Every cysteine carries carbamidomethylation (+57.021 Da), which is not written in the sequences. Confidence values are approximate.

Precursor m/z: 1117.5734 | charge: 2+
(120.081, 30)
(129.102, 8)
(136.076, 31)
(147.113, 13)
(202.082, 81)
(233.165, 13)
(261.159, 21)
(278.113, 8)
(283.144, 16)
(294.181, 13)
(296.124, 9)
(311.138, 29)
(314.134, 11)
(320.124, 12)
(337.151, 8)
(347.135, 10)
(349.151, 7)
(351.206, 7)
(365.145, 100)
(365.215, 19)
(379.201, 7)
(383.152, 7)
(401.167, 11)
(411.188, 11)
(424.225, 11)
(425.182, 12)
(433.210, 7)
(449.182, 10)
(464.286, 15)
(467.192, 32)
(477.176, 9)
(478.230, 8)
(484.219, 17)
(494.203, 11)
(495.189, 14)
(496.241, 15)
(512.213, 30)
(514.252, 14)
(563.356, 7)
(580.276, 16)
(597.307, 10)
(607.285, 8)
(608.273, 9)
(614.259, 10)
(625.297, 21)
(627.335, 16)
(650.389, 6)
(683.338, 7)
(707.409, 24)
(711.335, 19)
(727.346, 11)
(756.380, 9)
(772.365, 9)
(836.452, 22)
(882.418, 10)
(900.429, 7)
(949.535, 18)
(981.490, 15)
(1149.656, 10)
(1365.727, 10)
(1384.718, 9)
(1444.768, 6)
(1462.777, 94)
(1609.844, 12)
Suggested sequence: SNYFLFPSESIIEGSVVAFK (almost certain)
Mods: none
Elemental formula: C106H156N22O31
Calculated mass: 2233.1307 Da
Precursor error: +0.7 ppm
Share of listed intensity explained: 77%
Cleavages seen: 16 of 19
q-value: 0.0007
Assignments:
120.08: Imm-F
129.10: y1-H2O+
136.08: Imm-Y
147.11: y1+
202.08: b2+
233.17: internal FL-CO
261.16: internal FL
278.11: internal NY
283.14: internal YF-CO
294.18: y2+
296.12: internal PSE-H2O
311.14: internal YF
314.13: internal PSE
337.15: a3+
347.14: b3-H2O+
365.15: b3+
365.22: y3+
401.17: internal PSES
424.23: internal YFL
425.18: internal NYF
464.29: y4+
484.22: a4+
494.20: b4-H2O+
495.19: b4-NH3+
512.21: b4+
514.25: internal PSESI
563.36: y5+
597.31: a5+
607.29: b5-H2O+
608.27: b5-NH3+
625.30: b5+
627.34: internal PSESII
650.39: y6+
707.41: y7+
772.37: b6+
836.45: y8+
949.54: y9+
1149.66: y11+
1365.73: y13+
1444.77: y14-H2O+
1462.78: y14+
1609.84: y15+

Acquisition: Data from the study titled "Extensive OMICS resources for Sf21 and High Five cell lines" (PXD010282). Species listed for the study: Spodoptera frugiperda and Trichoplusia ni. Recorded for this sample: strain: Sf21; material: cells; extract: tryptic peptides, high pH reversed-phase prefractionated; method: MaxQuant Andromeda peak list, HCD FTMS. The sample was digested using trypsin. Fragments with a clear isotope pattern were recalculated as singly charged ions.